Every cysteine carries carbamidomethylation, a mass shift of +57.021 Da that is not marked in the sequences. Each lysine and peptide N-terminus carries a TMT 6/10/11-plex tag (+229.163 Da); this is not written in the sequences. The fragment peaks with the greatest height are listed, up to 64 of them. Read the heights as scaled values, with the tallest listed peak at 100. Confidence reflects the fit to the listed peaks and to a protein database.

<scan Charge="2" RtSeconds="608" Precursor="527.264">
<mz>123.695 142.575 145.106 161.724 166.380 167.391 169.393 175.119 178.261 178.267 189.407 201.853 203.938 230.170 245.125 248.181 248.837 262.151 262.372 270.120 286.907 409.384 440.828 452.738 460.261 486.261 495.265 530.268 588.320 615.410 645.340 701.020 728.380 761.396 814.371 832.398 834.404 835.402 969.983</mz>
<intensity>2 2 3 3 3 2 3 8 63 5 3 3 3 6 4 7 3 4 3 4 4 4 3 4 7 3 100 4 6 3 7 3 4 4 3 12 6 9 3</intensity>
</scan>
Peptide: TEQGM[+15.9949]SR
Chance of being right: 90%
Formula: C38[13C]4H73N12[15N]O16S | Calculated mass: 1052.5123 Da | Matched intensity: 46% | Bonds covered: 5 of 6 | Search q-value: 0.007 | Precursor neutral mass: 1052.513 Da | Residues whose order the peaks leave open: T1-E2
Fragment ions:
  175.119 y1 +R
  262.151 y2 +S
  460.261 b2 +TE
  588.320 b3 +Q
  645.340 b4 +G
  245.125 y2-NH3
  530.268 y5-CH4SO
  728.380 b5-CH4SO
  495.265 precursor-CH4SO++
  230.170 tag ion

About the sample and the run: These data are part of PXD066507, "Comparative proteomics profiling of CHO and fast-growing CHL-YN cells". The biological source of the sample is Cricetulus griseus. Protease: trypsin. Precursors were fragmented using HCD; instrument: Orbitrap Fusion Lumos.